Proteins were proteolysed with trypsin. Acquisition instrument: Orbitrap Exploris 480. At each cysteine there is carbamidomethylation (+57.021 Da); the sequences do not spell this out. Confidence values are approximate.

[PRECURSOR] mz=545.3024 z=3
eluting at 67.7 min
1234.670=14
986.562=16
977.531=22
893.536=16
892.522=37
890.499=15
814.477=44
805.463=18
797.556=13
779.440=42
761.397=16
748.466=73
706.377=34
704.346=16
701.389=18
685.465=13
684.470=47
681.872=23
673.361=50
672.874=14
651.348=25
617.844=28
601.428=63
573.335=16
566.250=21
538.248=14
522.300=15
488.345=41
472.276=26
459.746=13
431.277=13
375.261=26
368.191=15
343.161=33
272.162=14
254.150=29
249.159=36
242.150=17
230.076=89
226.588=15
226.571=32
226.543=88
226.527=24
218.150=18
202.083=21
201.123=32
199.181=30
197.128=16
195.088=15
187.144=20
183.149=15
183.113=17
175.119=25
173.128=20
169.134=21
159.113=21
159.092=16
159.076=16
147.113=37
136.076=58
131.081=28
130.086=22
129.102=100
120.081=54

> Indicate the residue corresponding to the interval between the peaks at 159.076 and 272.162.
Gap of 113.086 observed, consistent with residue mass 113.084 for leucine or isoleucine (L/I).

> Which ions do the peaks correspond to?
{"y1 +R": 175.119, "y4 +YIA": 522.300, "y5 +E": 651.348, "y6 +K": 779.440, "y7 +L": 892.522, "y10 +NDI": 1234.670, "y10++": 617.844, "y11++ +Q": 681.872, "b2 +GT": 159.076, "b3 +I": 272.162, "y11-H2O++": 672.874, "y11-NH3++": 673.361, "b3-H2O": 254.150, "a2": 131.081, "NDI internal": 343.161, "Imm-Y": 136.076}

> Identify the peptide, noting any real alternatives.
GTIQNDILKEYIAR
Probability: 99%

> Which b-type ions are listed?
b2 and b3.